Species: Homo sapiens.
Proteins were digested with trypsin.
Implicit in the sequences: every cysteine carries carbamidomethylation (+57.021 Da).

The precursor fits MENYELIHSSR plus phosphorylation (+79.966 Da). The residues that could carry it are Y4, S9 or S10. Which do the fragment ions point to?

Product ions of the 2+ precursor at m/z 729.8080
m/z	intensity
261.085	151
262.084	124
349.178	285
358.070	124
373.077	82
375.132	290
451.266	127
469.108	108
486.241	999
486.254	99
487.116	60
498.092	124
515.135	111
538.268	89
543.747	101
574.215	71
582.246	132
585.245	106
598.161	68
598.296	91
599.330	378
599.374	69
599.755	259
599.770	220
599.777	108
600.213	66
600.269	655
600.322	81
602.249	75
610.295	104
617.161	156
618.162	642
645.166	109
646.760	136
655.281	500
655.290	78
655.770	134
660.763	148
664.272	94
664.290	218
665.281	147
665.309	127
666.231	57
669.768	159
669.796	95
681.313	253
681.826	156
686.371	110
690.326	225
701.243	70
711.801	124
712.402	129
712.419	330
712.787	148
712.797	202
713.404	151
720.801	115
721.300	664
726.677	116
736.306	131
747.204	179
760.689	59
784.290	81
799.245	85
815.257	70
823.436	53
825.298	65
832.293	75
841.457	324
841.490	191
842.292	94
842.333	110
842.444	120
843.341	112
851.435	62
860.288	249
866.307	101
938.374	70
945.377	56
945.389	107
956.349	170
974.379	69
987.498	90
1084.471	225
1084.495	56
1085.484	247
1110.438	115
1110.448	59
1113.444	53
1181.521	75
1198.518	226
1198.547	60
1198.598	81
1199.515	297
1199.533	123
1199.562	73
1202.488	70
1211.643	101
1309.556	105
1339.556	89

Evidence: y4+ at 486.241, y5+ at 599.330 and b4+ at 618.162. Fits Y4. Does not fit S9. Putting the modification on Y4 matches y4+ at 486.241, y5+ at 599.330 and b4+ at 618.162; putting it on S10 does not. The peptide is MENY[Phospho]ELIHSSR, with the modification on Y4.

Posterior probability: 99%
Interpreted peaks:
mz,ion
349.178,y3+ +SSR
486.241,y4+ +H
599.330,y5+ +I
712.402,y6+ +L
841.457,y7+ +E
1084.471,y8+ +Y[Phospho]
1198.518,y9+ +N
599.770,y9++
664.290,y10++ +E
375.132,b3+ +MEN
618.162,b4+ +Y[Phospho]
747.204,b5+ +E
860.288,b6+ +L
1110.438,b8+ +IH
823.436,y7-H2O+
1181.521,y9-NH3+
1309.556,y10-H2O+
655.281,y10-H2O++
655.770,y10-NH3++
842.292,b6-H2O+
956.349,b7-NH3+
832.293,a6+
720.801,prec-H2O++
721.300,prec-NH3++
373.077,int(Y[Phospho]E)
451.266,int(LIHS)
1085.484,y8+ isotope
1199.515,y9+ isotope